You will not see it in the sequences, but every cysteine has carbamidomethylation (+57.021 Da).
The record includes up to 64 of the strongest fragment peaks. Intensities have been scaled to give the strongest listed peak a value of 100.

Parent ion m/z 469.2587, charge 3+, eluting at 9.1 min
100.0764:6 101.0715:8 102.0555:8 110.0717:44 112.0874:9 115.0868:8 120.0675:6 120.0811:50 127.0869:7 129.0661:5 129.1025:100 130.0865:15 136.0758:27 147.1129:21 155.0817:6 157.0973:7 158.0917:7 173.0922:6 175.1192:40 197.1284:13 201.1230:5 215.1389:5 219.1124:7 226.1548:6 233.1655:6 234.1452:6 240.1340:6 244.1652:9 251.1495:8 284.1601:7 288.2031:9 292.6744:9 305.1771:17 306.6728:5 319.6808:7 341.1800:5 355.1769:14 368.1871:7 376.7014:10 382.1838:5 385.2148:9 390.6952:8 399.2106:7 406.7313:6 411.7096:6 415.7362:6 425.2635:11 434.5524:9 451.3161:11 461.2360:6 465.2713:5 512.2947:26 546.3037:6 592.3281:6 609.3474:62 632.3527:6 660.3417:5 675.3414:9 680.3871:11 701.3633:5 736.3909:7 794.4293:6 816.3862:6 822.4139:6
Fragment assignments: y1+ +R (175.12) | y2+ +I (288.20) | y3+ +H (425.26) | y4+ +S (512.29) | y5+ +P (609.35) | y5++ (305.18) | y6+ +A (680.39) | y7+ +N (794.43) | b3+ +[Carbamyl]-KRH (465.27) | b4++ +F (306.67) | b6++ +NA (399.21) | y1-NH3+ (158.09) | b5-NH3++ (355.18) | b6-NH3++ (390.70) | internal HI (251.15) | imm(H) (110.07) | imm(R-NH3) (112.09) | imm(F) (120.08)
Rank 1: [Carbamyl]-KRHFNAPSHIR [0.30]; alternatively K[Carbamyl]RHFNAPSHIR [0.05]
Neutral mass: 1404.754 Da

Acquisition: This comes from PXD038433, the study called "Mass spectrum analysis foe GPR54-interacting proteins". The sample originates from Mus musculus. The sample: strain: RAW264.7; material: macrophage cell line whole-cell lysate; time: 20 minutes; extract: anti-Gpr54 immunoprecipitation, on-bead tryptic digest. Digest: trypsin. Precursors were fragmented using HCD; instrument: Q Exactive.